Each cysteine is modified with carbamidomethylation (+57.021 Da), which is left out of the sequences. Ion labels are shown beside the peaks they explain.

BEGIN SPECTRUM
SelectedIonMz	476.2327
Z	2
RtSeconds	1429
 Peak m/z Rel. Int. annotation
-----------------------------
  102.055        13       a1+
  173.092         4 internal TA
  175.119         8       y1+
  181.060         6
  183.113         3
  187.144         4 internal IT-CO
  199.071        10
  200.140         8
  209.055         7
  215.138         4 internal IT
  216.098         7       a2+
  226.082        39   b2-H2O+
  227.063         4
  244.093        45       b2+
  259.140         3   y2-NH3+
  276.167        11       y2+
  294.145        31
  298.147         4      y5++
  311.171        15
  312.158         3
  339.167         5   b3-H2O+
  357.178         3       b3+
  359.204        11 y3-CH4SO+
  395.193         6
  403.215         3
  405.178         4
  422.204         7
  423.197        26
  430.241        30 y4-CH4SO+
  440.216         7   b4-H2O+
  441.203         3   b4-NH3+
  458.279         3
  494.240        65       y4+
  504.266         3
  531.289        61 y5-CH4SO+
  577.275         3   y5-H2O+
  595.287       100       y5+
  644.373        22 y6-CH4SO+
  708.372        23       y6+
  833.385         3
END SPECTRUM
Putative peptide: ENITAM(ox)TR
Certainty: secure, 99%
Modified residues: oxidation on M6
Mass error: +1.8 ppm
Cleavages seen: 5 of 7
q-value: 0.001
Observed mass: 950.451 Da
Residues whose order the peaks leave open: E1-N2, A5-M6

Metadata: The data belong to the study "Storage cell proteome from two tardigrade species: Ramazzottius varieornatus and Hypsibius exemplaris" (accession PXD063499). The study covers Ramazzottius varieornatus and Hypsibius exemplaris. The sample: material: storage cells; treatment: starved 48 h. The proteins were cleaved with trypsin. Mass spectrometer: Orbitrap Exploris 480. Fragmentation method: HCD.